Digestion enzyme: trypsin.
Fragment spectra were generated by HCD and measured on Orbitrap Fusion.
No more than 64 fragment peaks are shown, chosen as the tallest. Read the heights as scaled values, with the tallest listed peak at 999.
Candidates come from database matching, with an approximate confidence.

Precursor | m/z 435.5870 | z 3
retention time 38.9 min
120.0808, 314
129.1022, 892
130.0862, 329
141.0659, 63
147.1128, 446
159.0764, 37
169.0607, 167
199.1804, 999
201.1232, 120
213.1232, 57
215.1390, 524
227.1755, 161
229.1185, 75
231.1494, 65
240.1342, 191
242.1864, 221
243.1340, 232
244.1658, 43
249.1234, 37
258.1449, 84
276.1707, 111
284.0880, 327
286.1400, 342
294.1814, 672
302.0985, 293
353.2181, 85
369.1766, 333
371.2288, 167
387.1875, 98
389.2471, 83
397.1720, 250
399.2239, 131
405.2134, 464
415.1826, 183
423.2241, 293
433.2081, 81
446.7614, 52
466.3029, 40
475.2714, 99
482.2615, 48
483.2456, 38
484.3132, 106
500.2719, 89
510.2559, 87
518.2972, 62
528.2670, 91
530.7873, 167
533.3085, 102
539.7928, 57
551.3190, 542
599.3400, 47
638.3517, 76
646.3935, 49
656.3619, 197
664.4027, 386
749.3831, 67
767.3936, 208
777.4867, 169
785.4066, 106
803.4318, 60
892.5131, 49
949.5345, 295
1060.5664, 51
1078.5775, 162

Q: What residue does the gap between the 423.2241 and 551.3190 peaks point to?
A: gap=128.0949; residue=lysine (K); residue mass=128.0950

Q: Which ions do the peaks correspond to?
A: 147.1128: y1 +K | 294.1814: y2 +F | 423.2241: y3 +E | 551.3190: y4 +K | 664.4027: y5 +L | 777.4867: y6 +L | 389.2471: y6++ | 892.5131: y7 +D | 446.7614: y7++ | 949.5345: y8 +G | 475.2714: y8++ | 1078.5775: y9 +E | 539.7928: y9++ | 227.1755: b2 +II | 528.2670: b5 +EGD | 129.1022: y1-H2O | 130.0862: y1-NH3 | 276.1707: y2-H2O | 405.2134: y3-H2O | 533.3085: y4-H2O | 646.3935: y5-H2O | 1060.5664: y9-H2O | 530.7873: y9-H2O++ | 510.2559: b5-H2O | 199.1804: a2 | 500.2719: a5 | 201.1232: internal DL-CO | 215.1390: internal IE-CO | 229.1185: internal DL | 240.1342: internal KE-H2O | 242.1864: internal LK | 243.1340: internal IE | 258.1449: internal KE | 284.0880: internal EGD-H2O | 286.1400: internal GDL | 302.0985: internal EGD | 353.2181: internal LKE-H2O | 371.2288: internal LKE | 399.2239: internal GDLL | 415.1826: internal IEGD | 484.3132: internal LLKE | 518.2972: internal LKEF | 120.0808: F immonium

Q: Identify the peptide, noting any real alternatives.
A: IIEGDLLKEFK 99%

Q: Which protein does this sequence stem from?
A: Bet v I/Major latex protein domain-containing protein (BVRB_004810, A0A0J8B4A2, Beta vulgaris), residues 87 to 97.